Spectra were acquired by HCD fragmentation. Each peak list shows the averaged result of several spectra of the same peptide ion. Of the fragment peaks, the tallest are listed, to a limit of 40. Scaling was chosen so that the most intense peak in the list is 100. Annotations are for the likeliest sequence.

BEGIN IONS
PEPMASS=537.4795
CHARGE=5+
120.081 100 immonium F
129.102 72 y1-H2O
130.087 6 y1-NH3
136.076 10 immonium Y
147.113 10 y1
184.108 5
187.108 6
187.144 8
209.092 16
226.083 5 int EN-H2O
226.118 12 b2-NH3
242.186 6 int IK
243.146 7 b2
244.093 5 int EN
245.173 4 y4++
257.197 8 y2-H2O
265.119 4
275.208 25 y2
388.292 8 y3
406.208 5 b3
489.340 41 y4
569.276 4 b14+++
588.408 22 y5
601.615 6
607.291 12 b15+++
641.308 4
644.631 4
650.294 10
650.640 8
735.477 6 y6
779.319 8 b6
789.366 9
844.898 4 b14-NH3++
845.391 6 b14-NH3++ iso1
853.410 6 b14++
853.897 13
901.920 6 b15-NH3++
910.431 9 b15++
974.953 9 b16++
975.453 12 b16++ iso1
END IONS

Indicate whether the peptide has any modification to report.
No, none to report.

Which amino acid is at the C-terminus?
Lysine, symbol K.

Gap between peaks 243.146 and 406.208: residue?
Gap of 163.062 observed, consistent with residue mass 163.063 for tyrosine (Y).

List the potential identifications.
* NKYEDEINKRTNAENEFVTIKK - 99%

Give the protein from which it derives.
Keratin, type II cytoskeletal 1 (KRT1, P04264), residues 268 to 289.

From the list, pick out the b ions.
b2, b3, b6, b14, b15 and b16.

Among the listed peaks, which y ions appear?
y1, y2, y3, y4, y5 and y6.